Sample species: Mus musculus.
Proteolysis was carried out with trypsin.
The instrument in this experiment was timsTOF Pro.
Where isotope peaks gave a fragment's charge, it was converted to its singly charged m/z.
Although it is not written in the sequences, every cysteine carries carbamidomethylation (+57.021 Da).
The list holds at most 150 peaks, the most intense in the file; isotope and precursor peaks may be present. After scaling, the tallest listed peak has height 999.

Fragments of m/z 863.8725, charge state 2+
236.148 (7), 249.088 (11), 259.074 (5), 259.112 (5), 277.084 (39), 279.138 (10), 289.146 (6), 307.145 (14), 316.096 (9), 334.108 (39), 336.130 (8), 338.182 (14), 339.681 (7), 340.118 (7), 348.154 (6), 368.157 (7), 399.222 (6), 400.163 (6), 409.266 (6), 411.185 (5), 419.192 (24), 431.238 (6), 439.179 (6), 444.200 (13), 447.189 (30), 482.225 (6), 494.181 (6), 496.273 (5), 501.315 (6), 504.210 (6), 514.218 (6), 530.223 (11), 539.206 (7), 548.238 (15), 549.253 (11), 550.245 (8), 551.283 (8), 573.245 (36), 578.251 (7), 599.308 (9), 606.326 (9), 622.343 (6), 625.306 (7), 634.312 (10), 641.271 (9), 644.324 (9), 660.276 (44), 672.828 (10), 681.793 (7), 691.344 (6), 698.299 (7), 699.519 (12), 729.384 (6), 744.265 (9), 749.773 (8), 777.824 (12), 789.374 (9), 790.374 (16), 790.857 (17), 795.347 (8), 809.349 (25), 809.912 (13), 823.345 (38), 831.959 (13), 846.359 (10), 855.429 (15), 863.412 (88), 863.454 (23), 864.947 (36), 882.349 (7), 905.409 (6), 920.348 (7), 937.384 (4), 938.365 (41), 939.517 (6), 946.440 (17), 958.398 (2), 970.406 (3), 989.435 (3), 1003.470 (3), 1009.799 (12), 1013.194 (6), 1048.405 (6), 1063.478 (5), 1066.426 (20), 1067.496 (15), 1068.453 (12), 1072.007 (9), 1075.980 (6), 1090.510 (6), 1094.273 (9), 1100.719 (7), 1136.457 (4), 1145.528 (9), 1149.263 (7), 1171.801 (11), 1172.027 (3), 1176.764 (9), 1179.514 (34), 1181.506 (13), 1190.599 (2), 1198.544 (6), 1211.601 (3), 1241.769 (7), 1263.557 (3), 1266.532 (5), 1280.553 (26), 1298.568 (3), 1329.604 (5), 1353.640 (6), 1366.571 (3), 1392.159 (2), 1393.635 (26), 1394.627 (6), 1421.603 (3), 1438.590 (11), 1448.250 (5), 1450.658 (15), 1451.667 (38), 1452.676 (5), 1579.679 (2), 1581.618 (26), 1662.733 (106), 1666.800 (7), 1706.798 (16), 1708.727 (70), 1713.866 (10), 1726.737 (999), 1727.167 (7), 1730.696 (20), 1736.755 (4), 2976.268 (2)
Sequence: M(+15.99)EGLTLQDYSEHCK
Confidence: very strong
Mods: oxidation on M1 | Molecular formula: C71H111N19O27S2 | Share of listed intensity explained: 56% | Backbone bonds with an ion: 12 of 13 | Protein: 26S proteasome non-ATPase regulatory subunit 14 (Psmd14, O35593) | Residues the ladder does not order: C13-K14
Fragment matches:
307.145  y2
444.200  y3
573.245  y4
660.276  y5
823.345  y6
938.365  y7
1066.426  y8
1179.514  y9
1280.553  y10
1393.635  y11
1450.658  y12
1579.679  y13
277.084  b2
334.108  b3
447.189  b4
548.238  b5
789.374  b7
920.348  y7-H2O
1048.405  y8-H2O
259.074  b2-H2O
316.096  b3-H2O
530.223  b5-H2O
1003.470  b9-CH4SO
1090.510  b10-CH4SO
1266.532  b11-NH3
249.088  a2
1726.737  parent
1394.627  y11 isotope